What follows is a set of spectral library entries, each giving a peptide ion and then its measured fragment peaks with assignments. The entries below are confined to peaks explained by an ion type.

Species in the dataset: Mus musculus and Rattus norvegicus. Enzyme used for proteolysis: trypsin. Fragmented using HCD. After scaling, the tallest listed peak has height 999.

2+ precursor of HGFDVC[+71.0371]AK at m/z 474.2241
110.071, 999 = immonium H / 129.102, 273 = y(1)-H2O+ / 130.086, 149 = y(1)-NH3+ / 147.113, 181 = y(1)+ / 167.092, 49 = a(2)+ /
195.087, 282 = b(2)+ / 201.123, 119 = y(2)-NH3+ / 218.149, 114 = y(2)+ / 320.124, 74 = internal GFD / 324.145, 43 = b(3)-H2O+ /
392.195, 174 = y(3)+ / 457.181, 175 = b(4)+ / 491.263, 167 = y(4)+ / 528.252, 51 = a(5)+ / 556.252, 186 = b(5)+ /
606.292, 64 = y(5)+ / 702.306, 72 = a(6)+ / 730.292, 74 = b(6)+ / 753.356, 114 = y(6)+ / 810.378, 373 = y(7)+
Est. probability: 0.90